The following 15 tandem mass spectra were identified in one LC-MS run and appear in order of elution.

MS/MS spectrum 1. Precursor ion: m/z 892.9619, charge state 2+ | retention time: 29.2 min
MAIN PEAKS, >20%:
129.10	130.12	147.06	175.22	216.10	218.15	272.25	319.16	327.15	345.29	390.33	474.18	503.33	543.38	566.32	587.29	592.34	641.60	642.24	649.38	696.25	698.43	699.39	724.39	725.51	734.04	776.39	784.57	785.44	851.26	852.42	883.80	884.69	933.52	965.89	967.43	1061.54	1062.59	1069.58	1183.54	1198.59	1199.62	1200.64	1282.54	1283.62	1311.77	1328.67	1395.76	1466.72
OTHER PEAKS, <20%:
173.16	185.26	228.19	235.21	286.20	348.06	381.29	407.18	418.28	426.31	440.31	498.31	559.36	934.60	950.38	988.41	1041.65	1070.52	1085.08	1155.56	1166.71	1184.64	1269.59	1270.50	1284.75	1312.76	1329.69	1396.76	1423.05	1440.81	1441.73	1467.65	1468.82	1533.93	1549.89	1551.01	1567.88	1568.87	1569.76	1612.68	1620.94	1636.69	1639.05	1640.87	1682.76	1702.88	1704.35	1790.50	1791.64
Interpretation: SKEELHQDCLVLATAK
Certainty: probable
Species: Homo sapiens
Interpreted peaks: 1198.59 = y11, 1061.54 = y10, 698.43 = b12²⁺ or y7-NH3, 724.39 = b6, 129.10 = y1-H2O, 319.16 = y3, 1199.62 = y11 M+1, 390.33 = y4, 734.04 = b13²⁺, 218.15 = y2, 503.33 = y5, 933.52 = y9, 587.29 = b5, 1466.72 = b13, 147.06 = y1, 883.80 = precursor-H2O²⁺, 1282.54 = b11, 474.18 = b4, 1062.59 = y10 M+1, 725.51 = b6 M+1, 592.34 = b10²⁺, 785.44 = y14²⁺, 1311.77 = y12, 1183.54 = b10, 1283.62 = b11 M+1, 1395.76 = b12, 784.57 = b14²⁺, 216.10 = b2, 345.29 = b3, 967.43 = b8, 327.15 = b3-H2O, 559.36 = a5, 1184.64 = b10 M+1, 1312.76 = y12 M+1, 1155.56 = a10, 950.38 = b8-NH3, 934.60 = y9 M+1, 1567.88 = b14, 1467.65 = b13 M+1, 1396.76 = b12 M+1, 1568.87 = b14 M+1, 1569.76 = y14, 1440.81 = y13, 1620.94 = b15-H2O

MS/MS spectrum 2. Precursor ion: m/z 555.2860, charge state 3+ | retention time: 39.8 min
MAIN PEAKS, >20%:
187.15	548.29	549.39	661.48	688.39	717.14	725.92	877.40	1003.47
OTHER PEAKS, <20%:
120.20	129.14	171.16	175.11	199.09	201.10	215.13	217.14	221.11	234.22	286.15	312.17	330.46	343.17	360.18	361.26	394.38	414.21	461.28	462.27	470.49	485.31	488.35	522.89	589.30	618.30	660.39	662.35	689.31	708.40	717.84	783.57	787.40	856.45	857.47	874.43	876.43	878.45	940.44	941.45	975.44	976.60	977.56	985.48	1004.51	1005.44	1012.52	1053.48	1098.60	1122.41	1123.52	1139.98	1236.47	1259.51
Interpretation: LRCDTVVSEISTGQR
Certainty: probable
Species: Homo sapiens
Interpreted peaks: 187.15 = b3²⁺, 548.29 = y5, 661.48 = y6, 688.39 = b6, 1003.47 = b9, 877.40 = y8, 549.39 = y5 M+1, 787.40 = b7, 689.31 = b6 M+1, 662.35 = y6 M+1, 461.28 = y4, 589.30 = b5, 175.11 = y1, 360.18 = y3, 878.45 = y8 M+1, 1004.51 = b9 M+1, 660.39 = a6, 856.45 = b8-H2O, 874.43 = b8, 976.60 = y9, 488.35 = b4, 462.27 = y4 M+1, 286.15 = y2-NH3, 977.56 = y9 M+1, 343.17 = y3-NH3, 394.38 = b7²⁺, 361.26 = y3 M+1, 1098.60 = b10-H2O, 985.48 = b9-H2O

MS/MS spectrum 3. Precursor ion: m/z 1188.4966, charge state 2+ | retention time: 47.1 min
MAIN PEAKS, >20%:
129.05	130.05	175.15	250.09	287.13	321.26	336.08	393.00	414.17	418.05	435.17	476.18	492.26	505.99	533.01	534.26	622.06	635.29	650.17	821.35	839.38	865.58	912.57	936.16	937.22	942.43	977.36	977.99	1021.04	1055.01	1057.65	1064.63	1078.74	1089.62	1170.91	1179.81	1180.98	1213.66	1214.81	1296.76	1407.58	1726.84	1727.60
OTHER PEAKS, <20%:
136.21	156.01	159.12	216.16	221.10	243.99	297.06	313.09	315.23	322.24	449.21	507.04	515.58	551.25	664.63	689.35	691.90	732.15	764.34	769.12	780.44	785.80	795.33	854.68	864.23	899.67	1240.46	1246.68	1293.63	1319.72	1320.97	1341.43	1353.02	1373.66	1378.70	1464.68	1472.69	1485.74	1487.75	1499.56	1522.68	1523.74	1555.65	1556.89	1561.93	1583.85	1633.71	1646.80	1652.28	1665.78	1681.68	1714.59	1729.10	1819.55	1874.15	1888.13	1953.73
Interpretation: GYDSAGVGFDGGNDKDWEANACK
Certainty: probable
Species: Homo sapiens
Interpreted peaks: 1179.81 = precursor-H2O²⁺, 1407.58 = y13, 435.17 = y4, 1021.04 = y20²⁺, 821.35 = y7, 505.99 = y5, 321.26 = y3, 650.17 = b7, 1064.63 = y9, 1078.74 = y21²⁺, 476.18 = b5-H2O, 1726.84 = y16, 129.05 = y1-H2O, 977.36 = y19²⁺, 635.29 = y6, 936.16 = y8 or b18²⁺, 336.08 = b3, 250.09 = y2, 551.25 = b6, 1522.68 = y14, 1293.63 = y11, 507.04 = y5 M+1, 689.35 = b8-H2O, 136.21 = imm(Y), 1555.65 = b16, 221.10 = b2, 159.12 = imm(W), 1523.74 = y14 M+1, 1953.73 = y19

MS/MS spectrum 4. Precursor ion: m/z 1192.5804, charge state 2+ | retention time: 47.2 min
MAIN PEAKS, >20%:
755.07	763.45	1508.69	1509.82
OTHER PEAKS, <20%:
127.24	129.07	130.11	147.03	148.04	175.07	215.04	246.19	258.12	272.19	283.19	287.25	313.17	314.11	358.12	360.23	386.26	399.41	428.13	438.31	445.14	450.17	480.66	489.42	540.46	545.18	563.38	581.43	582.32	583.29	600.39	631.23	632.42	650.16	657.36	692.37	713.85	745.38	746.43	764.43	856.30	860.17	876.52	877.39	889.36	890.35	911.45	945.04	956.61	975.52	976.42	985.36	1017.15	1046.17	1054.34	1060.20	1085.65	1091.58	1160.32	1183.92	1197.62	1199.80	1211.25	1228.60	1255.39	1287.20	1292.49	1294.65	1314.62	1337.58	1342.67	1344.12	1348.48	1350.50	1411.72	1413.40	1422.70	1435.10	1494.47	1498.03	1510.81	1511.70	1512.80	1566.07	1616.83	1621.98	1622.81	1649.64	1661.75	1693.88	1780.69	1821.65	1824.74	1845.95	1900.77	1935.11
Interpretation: YSQAIEALPPDKYGQNESFAR
Certainty: secure
Elemental formula: C106H158N28O35
Intensity explained: 43%
Bond coverage: 11 of 20
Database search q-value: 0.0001
Species: Homo sapiens
Interpreted peaks: 1508.69 = y13, 1509.82 = y13 M+1, 763.45 = b7, 755.07 = y13²⁺, 450.17 = b4, 1183.92 = precursor-H2O²⁺, 692.37 = b6, 1199.80 = y10, 911.45 = y16²⁺, 876.52 = b8, 600.39 = y10²⁺, 764.43 = b7 M+1, 563.38 = b5, 1411.72 = y12, 956.61 = b9-NH3, 746.43 = b7-NH3, 175.07 = y1, 745.38 = b7-H2O, 1314.62 = y11, 1621.98 = y14, 1622.81 = y14 M+1, 246.19 = y2, 1661.75 = b15, 1935.11 = y17

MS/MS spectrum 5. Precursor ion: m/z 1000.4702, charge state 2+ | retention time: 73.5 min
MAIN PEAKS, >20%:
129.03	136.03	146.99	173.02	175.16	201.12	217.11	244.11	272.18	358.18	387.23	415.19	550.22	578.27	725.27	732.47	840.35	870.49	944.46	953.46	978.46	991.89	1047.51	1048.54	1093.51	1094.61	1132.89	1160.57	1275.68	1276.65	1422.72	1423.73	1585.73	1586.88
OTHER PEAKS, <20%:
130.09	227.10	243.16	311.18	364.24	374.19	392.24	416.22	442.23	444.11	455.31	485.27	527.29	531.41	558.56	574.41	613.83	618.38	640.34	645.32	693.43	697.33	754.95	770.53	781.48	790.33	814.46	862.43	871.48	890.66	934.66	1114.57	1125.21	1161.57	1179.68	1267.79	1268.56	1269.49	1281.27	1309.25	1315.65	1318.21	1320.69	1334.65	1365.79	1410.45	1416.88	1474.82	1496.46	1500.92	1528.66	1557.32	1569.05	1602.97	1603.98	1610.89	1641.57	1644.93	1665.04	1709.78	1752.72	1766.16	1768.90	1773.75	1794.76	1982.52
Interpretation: GYGHYFDLCLVNSNLER
Certainty: probable
Species: Homo sapiens
Interpreted peaks: 136.03 = imm(Y), 1422.72 = y12, 1275.68 = y11, 415.19 = b4, 1423.73 = y12 M+1, 387.23 = a4, 578.27 = b5, 1160.57 = y10, 1047.51 = y9, 175.16 = y1, 991.89 = precursor-H2O²⁺, 1586.88 = y13 M+1, 1585.73 = y13, 944.46 = y8, 732.47 = y6, 550.22 = a5, 1276.65 = y11 M+1, 725.27 = b6, 953.46 = b8, 1048.54 = y9 M+1, 840.35 = b7, 890.66 = y15²⁺, 531.41 = y4, 814.46 = y7-NH3, 1161.57 = y10 M+1, 416.22 = b4 M+1, 697.33 = a6, 618.38 = y5

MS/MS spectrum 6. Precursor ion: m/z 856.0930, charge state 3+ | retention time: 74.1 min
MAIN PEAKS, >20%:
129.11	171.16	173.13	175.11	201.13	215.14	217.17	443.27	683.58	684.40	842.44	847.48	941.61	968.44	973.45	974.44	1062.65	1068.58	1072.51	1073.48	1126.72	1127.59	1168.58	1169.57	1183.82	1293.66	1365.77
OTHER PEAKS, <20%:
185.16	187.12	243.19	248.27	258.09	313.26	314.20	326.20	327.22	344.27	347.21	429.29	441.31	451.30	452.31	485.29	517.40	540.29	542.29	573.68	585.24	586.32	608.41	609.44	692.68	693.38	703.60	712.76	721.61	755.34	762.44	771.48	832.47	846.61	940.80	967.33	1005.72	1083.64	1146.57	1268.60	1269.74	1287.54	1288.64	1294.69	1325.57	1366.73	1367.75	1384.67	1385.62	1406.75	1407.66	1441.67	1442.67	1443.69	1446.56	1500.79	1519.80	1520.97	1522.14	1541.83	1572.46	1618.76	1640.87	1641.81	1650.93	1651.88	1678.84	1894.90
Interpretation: TVLENEDDMLLFDEQEKGIVTK
Certainty: secure
Elemental formula: C111H180N26O41S
Intensity explained: 30%
Bond coverage: 13 of 21
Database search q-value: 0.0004
Species: Homo sapiens
Interpreted peaks: 173.13 = a2, 201.13 = b2, 1183.82 = y20²⁺, 1062.65 = y18²⁺, 1293.66 = y11, 129.11 = y1-H2O, 443.27 = b4, 1146.57 = y10, 1005.72 = y17²⁺, 1294.69 = y11 M+1, 940.80 = y16²⁺, 314.20 = b3, 248.27 = y2, 1406.75 = y12, 347.21 = y3, 1407.66 = y12 M+1, 540.29 = b5-NH3, 517.40 = y5, 573.68 = y10²⁺, 1519.80 = y13, 1520.97 = y13 M+1, 1650.93 = y14

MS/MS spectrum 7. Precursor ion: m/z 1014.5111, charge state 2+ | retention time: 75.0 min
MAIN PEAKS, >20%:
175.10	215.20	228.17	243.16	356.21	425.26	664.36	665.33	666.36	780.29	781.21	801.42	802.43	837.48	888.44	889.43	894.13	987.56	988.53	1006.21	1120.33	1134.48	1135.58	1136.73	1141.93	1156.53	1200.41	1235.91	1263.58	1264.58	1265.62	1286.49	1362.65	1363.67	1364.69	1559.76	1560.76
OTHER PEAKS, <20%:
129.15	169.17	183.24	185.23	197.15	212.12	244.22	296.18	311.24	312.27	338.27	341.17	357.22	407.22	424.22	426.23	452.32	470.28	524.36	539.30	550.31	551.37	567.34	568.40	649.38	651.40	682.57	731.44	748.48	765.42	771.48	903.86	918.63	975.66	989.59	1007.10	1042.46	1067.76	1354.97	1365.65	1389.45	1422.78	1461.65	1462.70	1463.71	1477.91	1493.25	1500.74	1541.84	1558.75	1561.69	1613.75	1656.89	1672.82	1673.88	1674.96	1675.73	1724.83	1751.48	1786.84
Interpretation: ELLNPVVEFVSHPSTTCR
Certainty: probable
Species: Homo sapiens
Interpreted peaks: 780.29 = y14²⁺, 664.36 = y6, 243.16 = b2, 888.44 = y8, 1263.58 = y11, 1134.48 = y10, 215.20 = a2, 987.56 = y9, 801.42 = y7, 1362.65 = y12, 666.36 = b6, 356.21 = b3, 175.10 = y1, 1558.75 = y14, 470.28 = b4, 649.38 = b6-NH3, 452.32 = b4-H2O, 338.27 = b3-H2O, 567.34 = b5 or y5, 550.31 = b5-NH3, 748.48 = b7-NH3, 1461.65 = y13, 539.30 = a5, 765.42 = b7, 1541.84 = y14-NH3, 1672.82 = y15

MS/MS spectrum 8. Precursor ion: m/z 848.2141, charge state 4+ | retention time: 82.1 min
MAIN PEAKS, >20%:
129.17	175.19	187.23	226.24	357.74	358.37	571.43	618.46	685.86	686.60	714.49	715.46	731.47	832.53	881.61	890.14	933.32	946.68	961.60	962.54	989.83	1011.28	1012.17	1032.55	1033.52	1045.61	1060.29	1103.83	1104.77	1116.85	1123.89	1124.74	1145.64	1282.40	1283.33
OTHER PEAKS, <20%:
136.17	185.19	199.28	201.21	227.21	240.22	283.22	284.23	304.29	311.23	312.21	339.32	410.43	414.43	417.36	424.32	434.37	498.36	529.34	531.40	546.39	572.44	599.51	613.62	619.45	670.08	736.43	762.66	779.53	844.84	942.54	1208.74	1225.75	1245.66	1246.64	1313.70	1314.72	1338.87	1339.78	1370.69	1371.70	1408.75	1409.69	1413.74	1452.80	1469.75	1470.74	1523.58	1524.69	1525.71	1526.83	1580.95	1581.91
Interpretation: KQPSLHYTAAQLLEKGVLVEIEDLPASHFR
Certainty: probable
Elemental formula: C154H245N41O45
Intensity explained: 34%
Bond coverage: 13 of 29
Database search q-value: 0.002
Species: Homo sapiens
Interpreted peaks: 714.49 = y6, 715.46 = y6 M+1, 1103.83 = b20²⁺, 357.74 = y6²⁺, 129.17 = b2²⁺, 832.53 = y15-H2O²⁺, 1045.61 = y28³⁺, 1282.40 = b23²⁺, 175.19 = y1, 933.32 = b17²⁺, 989.83 = b18²⁺, 942.54 = y8, 670.08 = b12²⁺, 613.62 = b11²⁺, 736.43 = b20³⁺, 240.22 = b2-NH3, 546.39 = y4, 1338.87 = b24²⁺ or b12, 136.17 = imm(Y), 414.43 = y7²⁺, 529.34 = y4-NH3, 304.29 = y2-H2O, 1225.75 = b11, 424.32 = b4-NH3, 1208.74 = b11-NH3, 1313.70 = y11, 1314.72 = y11 M+1, 1409.69 = y25-H2O²⁺, 1413.74 = b26-H2O²⁺, 1581.91 = b14 M+1, 1580.95 = b14

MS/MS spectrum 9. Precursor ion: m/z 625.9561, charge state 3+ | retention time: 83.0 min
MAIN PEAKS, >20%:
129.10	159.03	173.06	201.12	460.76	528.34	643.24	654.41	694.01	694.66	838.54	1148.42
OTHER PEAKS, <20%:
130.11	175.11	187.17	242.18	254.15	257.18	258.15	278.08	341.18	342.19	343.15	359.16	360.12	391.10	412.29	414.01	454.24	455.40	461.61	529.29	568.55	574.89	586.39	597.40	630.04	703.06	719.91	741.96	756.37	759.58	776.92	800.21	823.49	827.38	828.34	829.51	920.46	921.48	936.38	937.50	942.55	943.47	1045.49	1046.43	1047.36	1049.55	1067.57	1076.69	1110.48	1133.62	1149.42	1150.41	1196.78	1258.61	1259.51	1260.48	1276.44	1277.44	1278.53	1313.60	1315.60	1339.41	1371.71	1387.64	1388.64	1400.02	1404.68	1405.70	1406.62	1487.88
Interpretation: SLGTIQQCCDAIDHLCR
Certainty: probable
Species: Homo sapiens
Interpreted peaks: 173.06 = a2, 694.01 = y12-H2O²⁺, 201.12 = b2, 528.34 = y4, 1148.42 = y10, 643.24 = y5, 838.54 = y15²⁺, 703.06 = y12²⁺, 1276.44 = y11, 175.11 = y1, 759.58 = y13²⁺, 341.18 = b4-H2O, 258.15 = b3, 1045.49 = y9, 278.08 = y2, 1277.44 = y11 M+1, 359.16 = b4, 1149.42 = y10 M+1, 827.38 = y7, 829.51 = y15-H2O²⁺, 391.10 = y3, 756.37 = y6, 574.89 = y10²⁺, 529.29 = y4 M+1, 942.55 = y8, 454.24 = b5-H2O, 1046.43 = y9 M+1, 828.34 = y7 M+1, 1259.51 = y11-NH3, 1260.48 = y11-NH3 M+1, 1387.64 = y12-NH3, 1049.55 = b10, 1404.68 = y12, 1258.61 = y11-H2O, 1388.64 = y12-NH3 M+1

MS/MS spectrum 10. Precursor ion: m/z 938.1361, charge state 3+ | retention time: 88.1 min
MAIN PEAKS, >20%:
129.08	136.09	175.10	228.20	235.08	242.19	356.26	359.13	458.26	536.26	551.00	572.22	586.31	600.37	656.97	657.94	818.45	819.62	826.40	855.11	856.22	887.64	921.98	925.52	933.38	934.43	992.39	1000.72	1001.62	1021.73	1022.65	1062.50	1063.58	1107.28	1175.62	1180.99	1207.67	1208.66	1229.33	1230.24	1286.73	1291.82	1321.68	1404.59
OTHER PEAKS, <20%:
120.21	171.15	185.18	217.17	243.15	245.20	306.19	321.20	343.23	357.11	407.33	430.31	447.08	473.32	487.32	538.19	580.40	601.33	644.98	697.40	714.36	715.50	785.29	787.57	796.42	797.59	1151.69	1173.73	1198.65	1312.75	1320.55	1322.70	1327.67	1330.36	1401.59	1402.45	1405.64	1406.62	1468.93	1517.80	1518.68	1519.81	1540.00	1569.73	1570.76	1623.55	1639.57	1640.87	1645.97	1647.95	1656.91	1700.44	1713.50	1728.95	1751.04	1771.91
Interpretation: AGINPFNVPEKQLNDIEDCDLNVVR
Certainty: probable
Species: Homo sapiens
Interpreted peaks: 1000.72 = y17²⁺, 1229.33 = y21²⁺, 1062.50 = y9, 1063.58 = y9 M+1, 933.38 = y8, 129.08 = b2, 242.19 = b3, 1175.62 = y10, 819.62 = b15²⁺, 818.45 = y7, 356.26 = b4, 175.10 = y1, 1404.59 = y12, 887.64 = y15²⁺, 1180.99 = y20²⁺, 1107.28 = y19²⁺ or b20²⁺, 600.37 = y5 or b6, 697.40 = b7-NH3 or y6-H2O, 714.36 = b7, 796.42 = b8-NH3, 1405.64 = y12 M+1, 787.57 = y20³⁺, 120.21 = imm(F), 487.32 = y4, 1517.80 = y13, 1518.68 = y13 M+1, 1645.97 = y14, 1751.04 = b16

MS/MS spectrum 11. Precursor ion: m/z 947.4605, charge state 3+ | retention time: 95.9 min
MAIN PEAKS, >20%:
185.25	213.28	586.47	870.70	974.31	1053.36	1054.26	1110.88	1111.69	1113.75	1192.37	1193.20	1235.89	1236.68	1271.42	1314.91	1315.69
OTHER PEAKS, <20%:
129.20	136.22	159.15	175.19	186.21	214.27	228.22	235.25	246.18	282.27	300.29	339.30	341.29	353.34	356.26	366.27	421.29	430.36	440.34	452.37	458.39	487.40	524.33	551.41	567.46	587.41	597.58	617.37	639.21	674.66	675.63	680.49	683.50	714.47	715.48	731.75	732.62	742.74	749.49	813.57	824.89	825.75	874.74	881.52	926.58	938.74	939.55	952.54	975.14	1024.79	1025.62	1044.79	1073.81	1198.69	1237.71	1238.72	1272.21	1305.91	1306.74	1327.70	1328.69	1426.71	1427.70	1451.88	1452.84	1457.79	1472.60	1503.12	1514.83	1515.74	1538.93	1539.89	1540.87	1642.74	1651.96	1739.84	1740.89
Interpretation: LVSASYDGTAQVWDALREEPLCNFR
Certainty: probable
Species: Homo sapiens
Interpreted peaks: 1314.91 = y23²⁺, 1053.36 = y18²⁺, 1110.88 = y19²⁺, 1235.89 = y21²⁺, 185.25 = a2, 1192.37 = y20²⁺, 213.28 = b2, 974.31 = y16²⁺, 1271.42 = y22²⁺, 938.74 = y15²⁺, 874.74 = y14²⁺, 1024.79 = y17²⁺, 674.66 = y11²⁺, 300.29 = b3, 824.89 = y13²⁺, 282.27 = b3-H2O, 136.22 = imm(Y), 749.49 = y6, 159.15 = imm(W), 1305.91 = y23-H2O²⁺ or y23-NH3²⁺, 353.34 = b4-H2O, 175.19 = y1, 458.39 = b5, 683.50 = y17³⁺, 731.75 = y12²⁺, 430.36 = a5

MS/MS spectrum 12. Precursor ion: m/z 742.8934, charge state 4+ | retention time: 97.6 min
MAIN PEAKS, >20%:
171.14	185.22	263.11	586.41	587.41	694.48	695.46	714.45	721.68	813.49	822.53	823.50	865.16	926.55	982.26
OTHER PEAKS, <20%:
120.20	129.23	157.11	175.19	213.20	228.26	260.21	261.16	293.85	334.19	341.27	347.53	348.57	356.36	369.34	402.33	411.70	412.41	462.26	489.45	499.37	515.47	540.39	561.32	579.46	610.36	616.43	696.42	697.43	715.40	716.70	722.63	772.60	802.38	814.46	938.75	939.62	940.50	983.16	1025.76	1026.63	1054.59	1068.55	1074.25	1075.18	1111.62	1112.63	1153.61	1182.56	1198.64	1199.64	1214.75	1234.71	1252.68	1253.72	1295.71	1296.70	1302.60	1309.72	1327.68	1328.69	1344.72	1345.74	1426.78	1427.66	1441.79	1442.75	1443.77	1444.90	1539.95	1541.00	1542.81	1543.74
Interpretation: VIRPLDQPSSFDATPYIKDLFTCTIK
Certainty: probable
Species: Homo sapiens
Interpreted peaks: 822.53 = b7, 694.48 = b6, 823.50 = b7 M+1, 721.68 = y12²⁺, 865.16 = y15²⁺, 982.26 = y17²⁺, 185.22 = a2 or b3²⁺, 695.46 = b6 M+1, 716.70 = y19³⁺, 1025.76 = y18²⁺, 938.75 = y16²⁺, 1074.25 = y19²⁺, 561.32 = b5-H2O, 802.38 = b21³⁺, 1442.75 = y12 M+1, 1327.68 = y11-NH3 or a12, 369.34 = b3, 1441.79 = y12, 260.21 = y2, 213.20 = b2, 341.27 = a3, 1068.55 = y9, 120.20 = imm(F), 411.70 = b7²⁺, 579.46 = b5, 1426.78 = b13, 1427.66 = b13 M+1, 1344.72 = y11, 1542.81 = y13, 1543.74 = y13 M+1

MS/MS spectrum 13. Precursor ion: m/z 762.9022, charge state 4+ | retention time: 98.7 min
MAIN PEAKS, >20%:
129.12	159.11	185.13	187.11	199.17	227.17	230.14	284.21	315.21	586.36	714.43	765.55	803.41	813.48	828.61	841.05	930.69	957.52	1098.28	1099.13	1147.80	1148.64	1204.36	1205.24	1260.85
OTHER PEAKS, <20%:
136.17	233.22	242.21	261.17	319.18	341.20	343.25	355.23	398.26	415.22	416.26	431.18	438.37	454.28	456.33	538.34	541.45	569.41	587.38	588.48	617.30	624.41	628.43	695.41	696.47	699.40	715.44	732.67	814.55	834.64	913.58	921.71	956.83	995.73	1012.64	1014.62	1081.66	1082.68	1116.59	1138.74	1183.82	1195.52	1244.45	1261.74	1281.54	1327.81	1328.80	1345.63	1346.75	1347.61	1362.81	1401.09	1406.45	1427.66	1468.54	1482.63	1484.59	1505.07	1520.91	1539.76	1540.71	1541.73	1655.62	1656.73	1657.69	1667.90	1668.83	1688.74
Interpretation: SVTAGIIIVGDEILKGHTQDTNTFFLCR
Certainty: probable
Species: Homo sapiens
Interpreted peaks: 159.11 = a2, 1098.28 = y19²⁺, 1147.80 = y20²⁺, 1204.36 = y21²⁺, 187.11 = b2, 1260.85 = y22²⁺, 765.55 = y20³⁺, 841.05 = y22³⁺, 803.41 = y21³⁺, 343.25 = y5²⁺, 261.17 = y2-NH3, 834.64 = y14²⁺, 341.20 = b4-H2O, 398.26 = b5-H2O, 732.67 = y19³⁺, 624.41 = b7-H2O, 1116.59 = y9, 538.34 = y4, 416.26 = b5, 1346.75 = y11 M+1, 1539.76 = y13, 1345.63 = y11, 1244.45 = y10, 1540.71 = y13 M+1, 1482.63 = y12, 1667.90 = y14, 1668.83 = y14 M+1

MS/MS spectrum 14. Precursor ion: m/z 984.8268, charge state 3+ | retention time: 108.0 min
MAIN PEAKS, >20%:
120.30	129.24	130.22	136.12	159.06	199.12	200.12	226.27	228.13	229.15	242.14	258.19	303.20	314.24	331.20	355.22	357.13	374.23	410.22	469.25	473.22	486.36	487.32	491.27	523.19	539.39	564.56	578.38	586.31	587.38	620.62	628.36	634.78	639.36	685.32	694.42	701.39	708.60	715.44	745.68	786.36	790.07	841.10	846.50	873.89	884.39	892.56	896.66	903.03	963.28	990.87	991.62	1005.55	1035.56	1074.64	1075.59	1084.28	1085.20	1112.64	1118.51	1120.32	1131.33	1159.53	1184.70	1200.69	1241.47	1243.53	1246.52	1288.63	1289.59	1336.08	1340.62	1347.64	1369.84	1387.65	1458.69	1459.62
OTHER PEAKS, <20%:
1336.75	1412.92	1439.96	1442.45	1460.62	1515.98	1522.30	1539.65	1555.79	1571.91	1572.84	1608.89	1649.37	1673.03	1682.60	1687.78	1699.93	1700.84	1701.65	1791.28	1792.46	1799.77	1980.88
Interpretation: AGVCAALEAWPALQIAVENGFGGVHSQEK
Certainty: probable
Species: Homo sapiens
Interpreted peaks: 1084.28 = y20²⁺, 990.87 = y19²⁺, 790.07 = y22³⁺, 586.31 = b7, 374.23 = a5, 473.22 = b6, 1458.69 = y14, 159.06 = imm(W), 1159.53 = y11, 628.36 = y5, 786.36 = b9 or y15²⁺, 200.12 = a3, 228.13 = b3, 1459.62 = y14 M+1, 331.20 = b4, 523.19 = y10²⁺, 715.44 = b8, 1387.65 = y13, 1288.63 = y12, 491.27 = y4, 258.19 = y2-H2O, 694.42 = y13²⁺, 1571.91 = y15, 1412.92 = y27²⁺, 1572.84 = y15 M+1, 1699.93 = y16, 1700.84 = y16 M+1, 1980.88 = y19

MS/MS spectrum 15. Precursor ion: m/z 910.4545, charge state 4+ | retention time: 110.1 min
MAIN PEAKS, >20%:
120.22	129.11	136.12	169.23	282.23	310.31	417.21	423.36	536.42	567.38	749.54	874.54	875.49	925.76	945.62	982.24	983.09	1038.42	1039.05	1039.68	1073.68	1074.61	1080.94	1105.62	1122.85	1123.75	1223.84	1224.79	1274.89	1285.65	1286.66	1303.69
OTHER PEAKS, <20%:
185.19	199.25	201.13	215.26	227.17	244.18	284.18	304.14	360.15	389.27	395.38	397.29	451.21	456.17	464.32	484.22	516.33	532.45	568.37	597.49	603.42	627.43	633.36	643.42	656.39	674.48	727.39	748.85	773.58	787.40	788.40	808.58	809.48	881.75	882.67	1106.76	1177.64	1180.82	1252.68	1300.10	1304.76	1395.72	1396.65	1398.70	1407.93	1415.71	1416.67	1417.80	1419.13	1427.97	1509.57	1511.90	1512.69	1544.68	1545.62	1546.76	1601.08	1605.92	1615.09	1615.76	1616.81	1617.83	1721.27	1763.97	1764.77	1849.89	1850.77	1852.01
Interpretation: AFKPETISAFTSDPALLSFAEYFCKPTVNMGQK
Certainty: probable
Species: Homo sapiens
Interpreted peaks: 1122.85 = y20²⁺, 129.11 = y1-H2O, 925.76 = y16²⁺, 982.24 = y17²⁺, 874.54 = y8 or b8, 120.22 = imm(F), 1223.84 = y22²⁺, 945.62 = b9, 136.12 = imm(Y), 1105.62 = y10, 748.85 = y20³⁺, 1252.68 = y11, 787.40 = b7 or y21³⁺, 808.58 = y14²⁺, 1398.70 = y12-NH3, 1396.65 = b13 M+1, 1395.72 = b13, 1106.76 = y10 M+1, 597.49 = b11²⁺, 389.27 = y7²⁺, 201.13 = b2-H2O, 674.48 = b6, 656.39 = b6-H2O, 1416.67 = y12 M+1, 1415.71 = y12, 1544.68 = y13, 1616.81 = y14 M+1, 1615.76 = y14, 1849.89 = y16, 1850.77 = y16 M+1

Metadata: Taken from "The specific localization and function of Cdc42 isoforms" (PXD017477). Taxon: Homo sapiens. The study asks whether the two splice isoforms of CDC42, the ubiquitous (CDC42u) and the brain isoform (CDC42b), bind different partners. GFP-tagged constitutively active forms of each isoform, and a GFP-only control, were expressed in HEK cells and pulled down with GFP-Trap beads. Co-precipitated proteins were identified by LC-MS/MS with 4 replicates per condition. Recorded for this sample: strain: HEK; material: cell lysate; extract: GFP-Trap immunoprecipitation, on-bead trypsin/LysC digest; time: 2 days after transfection. Cleavage enzyme: trypsin. Fragment spectra were generated by HCD and measured on Orbitrap Fusion. MS2 resolution: low (0.5 m/z tolerance).